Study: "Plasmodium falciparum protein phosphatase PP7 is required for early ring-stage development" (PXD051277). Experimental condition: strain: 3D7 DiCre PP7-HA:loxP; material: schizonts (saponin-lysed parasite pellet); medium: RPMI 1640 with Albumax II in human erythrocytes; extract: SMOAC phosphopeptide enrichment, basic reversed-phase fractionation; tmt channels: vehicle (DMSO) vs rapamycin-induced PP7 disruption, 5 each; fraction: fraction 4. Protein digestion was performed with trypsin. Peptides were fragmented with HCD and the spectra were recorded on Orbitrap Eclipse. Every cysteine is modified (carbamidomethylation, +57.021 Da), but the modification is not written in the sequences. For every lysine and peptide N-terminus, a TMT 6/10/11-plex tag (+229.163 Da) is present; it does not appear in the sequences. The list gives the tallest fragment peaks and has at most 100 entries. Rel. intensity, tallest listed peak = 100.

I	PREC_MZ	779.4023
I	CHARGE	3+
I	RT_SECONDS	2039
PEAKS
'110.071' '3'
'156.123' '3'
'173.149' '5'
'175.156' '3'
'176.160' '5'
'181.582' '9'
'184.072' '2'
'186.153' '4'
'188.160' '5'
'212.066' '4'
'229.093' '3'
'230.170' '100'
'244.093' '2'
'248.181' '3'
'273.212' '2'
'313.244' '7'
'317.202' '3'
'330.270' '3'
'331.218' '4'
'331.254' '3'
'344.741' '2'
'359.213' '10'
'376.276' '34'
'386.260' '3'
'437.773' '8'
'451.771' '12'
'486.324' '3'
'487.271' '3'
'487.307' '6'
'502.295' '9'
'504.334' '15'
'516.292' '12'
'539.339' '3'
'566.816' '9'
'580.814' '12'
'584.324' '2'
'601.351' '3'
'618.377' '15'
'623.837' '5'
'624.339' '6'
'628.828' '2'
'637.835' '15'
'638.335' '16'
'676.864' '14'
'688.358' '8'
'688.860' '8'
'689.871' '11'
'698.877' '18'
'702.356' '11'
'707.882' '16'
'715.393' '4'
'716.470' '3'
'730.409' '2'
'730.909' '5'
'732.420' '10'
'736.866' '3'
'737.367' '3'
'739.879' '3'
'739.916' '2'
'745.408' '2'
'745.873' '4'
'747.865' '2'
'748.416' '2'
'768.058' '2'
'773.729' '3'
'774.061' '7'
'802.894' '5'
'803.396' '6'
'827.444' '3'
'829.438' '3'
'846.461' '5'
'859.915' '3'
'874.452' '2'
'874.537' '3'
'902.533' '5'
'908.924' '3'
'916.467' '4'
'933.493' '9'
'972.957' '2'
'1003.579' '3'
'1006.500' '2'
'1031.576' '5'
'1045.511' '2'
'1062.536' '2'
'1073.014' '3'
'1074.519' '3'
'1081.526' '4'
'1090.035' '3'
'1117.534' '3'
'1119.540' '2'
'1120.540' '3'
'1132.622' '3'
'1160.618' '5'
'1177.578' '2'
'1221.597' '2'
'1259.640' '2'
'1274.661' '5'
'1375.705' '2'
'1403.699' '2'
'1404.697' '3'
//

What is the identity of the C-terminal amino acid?
K, lysine.

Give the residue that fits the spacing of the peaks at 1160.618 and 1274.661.
With a residue mass of 114.043, asparagine (N) matches the gap of 114.043.

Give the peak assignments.
376.276 [y1 +K], 504.334 [y2 +Q], 618.377 [y3 +N], 732.420 [y4 +N], 846.461 [y5 +N], 933.493 [y6 +S], 1062.536 [y7 +E], 359.213 [b1 +E], 716.470 [b2 +K], 902.533 [b4 +GE], 451.771 [b4²⁺], 1031.576 [b5 +E], 516.292 [b5²⁺], 1160.618 [b6 +E], 580.814 [b6²⁺], 1274.661 [b7 +N], 637.835 [b7²⁺], 1403.699 [b8 +E], 702.356 [b8²⁺], 745.873 [b9²⁺ +S], 802.894 [b10²⁺ +N], 859.915 [b11²⁺ +N], 486.324 [y2-H2O], 487.307 [y2-NH3], 601.351 [y3-NH3], 715.393 [y4-NH3], 829.438 [y5-NH3], 916.467 [y6-NH3], 1045.511 [y7-NH3], 628.828 [b7-H2O²⁺], 736.866 [b9-H2O²⁺], 331.218 [a1], 874.537 [a4], 1003.579 [a5], 1132.622 [a6], 1375.705 [a8], 773.729 [parent-NH3³⁺], 230.170 [cleaved tag], 638.335 [b7²⁺+i], 737.367 [b9-H2O²⁺+i], 774.061 [parent-NH3³⁺+i], 803.396 [b10²⁺+i], 1404.697 [b8+i]

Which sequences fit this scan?
* EKGEEENESNNNQK, firm, 99%